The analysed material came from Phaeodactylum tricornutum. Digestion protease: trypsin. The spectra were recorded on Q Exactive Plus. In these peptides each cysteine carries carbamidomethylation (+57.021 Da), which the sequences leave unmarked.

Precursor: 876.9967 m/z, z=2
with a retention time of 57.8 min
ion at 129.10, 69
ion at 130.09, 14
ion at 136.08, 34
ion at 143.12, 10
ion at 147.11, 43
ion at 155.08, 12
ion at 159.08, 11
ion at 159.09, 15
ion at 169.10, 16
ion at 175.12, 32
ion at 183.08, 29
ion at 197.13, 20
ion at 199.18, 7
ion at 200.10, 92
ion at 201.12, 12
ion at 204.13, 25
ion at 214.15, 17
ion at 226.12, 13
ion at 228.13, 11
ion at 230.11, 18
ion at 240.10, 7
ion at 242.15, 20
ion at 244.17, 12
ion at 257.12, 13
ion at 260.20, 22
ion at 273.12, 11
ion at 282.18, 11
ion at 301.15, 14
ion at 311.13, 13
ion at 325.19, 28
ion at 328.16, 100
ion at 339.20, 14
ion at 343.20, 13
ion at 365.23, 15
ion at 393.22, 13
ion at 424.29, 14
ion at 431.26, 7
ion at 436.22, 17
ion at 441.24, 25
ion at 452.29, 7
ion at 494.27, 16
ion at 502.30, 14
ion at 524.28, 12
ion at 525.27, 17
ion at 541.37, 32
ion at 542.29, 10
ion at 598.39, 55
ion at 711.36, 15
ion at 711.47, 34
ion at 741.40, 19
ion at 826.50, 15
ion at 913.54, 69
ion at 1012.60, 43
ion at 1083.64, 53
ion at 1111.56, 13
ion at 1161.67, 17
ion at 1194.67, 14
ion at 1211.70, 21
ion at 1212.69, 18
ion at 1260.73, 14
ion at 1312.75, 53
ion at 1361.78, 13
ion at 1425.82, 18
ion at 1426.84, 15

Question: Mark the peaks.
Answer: 328.16 = b3, 200.10 = b2, 129.10 = y1-H2O, 913.54 = y9, 598.39 = y6, 1083.64 = y11, 1312.75 = y13, 147.11 = y1, 1012.60 = y10, 711.47 = y7, 541.37 = y5, 183.08 = b2-NH3, 325.19 = int(QLT-H2O), 441.24 = b4, 260.20 = y2, 1211.70 = y12, 242.15 = int(QL), 741.40 = b7, 230.11 = int(TQ), 1425.82 = y14, 214.15 = int(QL-CO), 525.27 = b5-NH3, 169.10 = int(PA), 826.50 = y8, 130.09 = y1-NH3, 1194.67 = y12-NH3, 301.15 = int(TQA), 339.20 = int(LGPA), 311.13 = b3-NH3, 343.20 = int(QLT), 257.12 = int(QQ), 226.12 = int(GPA), 524.28 = b5-H2O, 155.08 = int(GP), 282.18 = int(PAI), 542.29 = b5

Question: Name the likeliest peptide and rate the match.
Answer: {"AQQLTQAVSDLGPAIIK": "near certain"}

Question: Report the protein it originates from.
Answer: ABC1 atypical kinase-like domain-containing protein (PTTT1_LOCUS9050, A0A8J9TFT8), residues 55 to 71.